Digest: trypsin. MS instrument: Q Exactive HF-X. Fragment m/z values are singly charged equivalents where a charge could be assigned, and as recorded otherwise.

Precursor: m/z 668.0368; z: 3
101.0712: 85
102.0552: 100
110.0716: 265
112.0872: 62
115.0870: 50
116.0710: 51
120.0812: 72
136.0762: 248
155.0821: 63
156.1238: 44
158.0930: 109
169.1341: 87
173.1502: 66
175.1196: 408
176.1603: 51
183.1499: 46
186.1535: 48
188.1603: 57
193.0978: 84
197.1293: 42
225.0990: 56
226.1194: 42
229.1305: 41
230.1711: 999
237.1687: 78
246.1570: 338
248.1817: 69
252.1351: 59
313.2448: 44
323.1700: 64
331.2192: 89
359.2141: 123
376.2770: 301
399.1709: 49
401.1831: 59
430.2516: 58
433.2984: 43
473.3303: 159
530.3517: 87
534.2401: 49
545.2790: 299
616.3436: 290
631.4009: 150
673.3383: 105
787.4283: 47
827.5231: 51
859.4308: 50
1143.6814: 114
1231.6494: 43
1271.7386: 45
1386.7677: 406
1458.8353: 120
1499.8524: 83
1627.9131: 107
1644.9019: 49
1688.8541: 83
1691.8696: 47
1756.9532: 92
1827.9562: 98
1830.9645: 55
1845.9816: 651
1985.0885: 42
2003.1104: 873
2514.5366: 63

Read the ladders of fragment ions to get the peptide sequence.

The 3+ precursor at m/z 668.0368 corresponds to a neutral mass of 2001.089 Da.

From the C-terminus, the y series, with water plus one proton (19.018) as its origin:
y1 175.1196: +156.1018 = R
y2 246.1570: +71.0374 = A
y? 616.3436: +370.1866 = a gap, left open
y? 859.4308: +243.0872 = a gap that may be D + Q, or E + N, or G + W (this step gives no order)
Remaining mass between the last y ion and MH+: 1142.67 = a gap, left open

b-ion ladder, read starting at the N-terminus, from a single proton (1.007):
b1 359.2141: +358.2068 = E with the terminal +229.16
b2 430.2516: +71.0375 = A
b3 545.2790: +115.0274 = D
b4 673.3383: +128.0593 = Q
b6 1143.6814: +470.3431 = a gap that may be K(+229.16) + L/I (this step gives no order)
b7 1271.7386: +128.0572 = Q
b8 1386.7677: +115.0291 = D
b9 1499.8524: +113.0847 = L/I
b10 1627.9131: +128.0607 = Q
b11 1756.9532: +129.0401 = E
From the final b ion to the whole peptide (MH+ minus water): 227.13 = a gap that may be A + R, or L/I + N, or Q + V (this step gives no order)

These steps get as far as [TMT6plex]-EADQ(470.3431 Da)QDLQEAR, leaving the gaps open. Mass does not tell L from I, so L stands for either.

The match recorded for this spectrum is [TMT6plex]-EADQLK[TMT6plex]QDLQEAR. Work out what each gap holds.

470.3431 Da is LK[TMT6plex], whose residues add up to 470.342.
The peptide's calculated mass is 2001.090 Da.

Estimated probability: 99%
Labelled peaks: 101.0712: imm(Q), 102.0552: imm(E), 112.0872: imm(R-NH3), 158.0930: y1-NH3, 175.1196: y1, 229.1305: y2-NH3, 230.1711: cleaved tag, 246.1570: y2, 252.1351: y4++, 331.2192: a1, 359.2141: b1, 430.2516: b2, 545.2790: b3, 616.3436: y5, 673.3383: b4, 859.4308: y7, 1143.6814: b6, 1271.7386: b7, 1386.7677: b8, 1499.8524: b9, 1627.9131: b10, 1756.9532: b11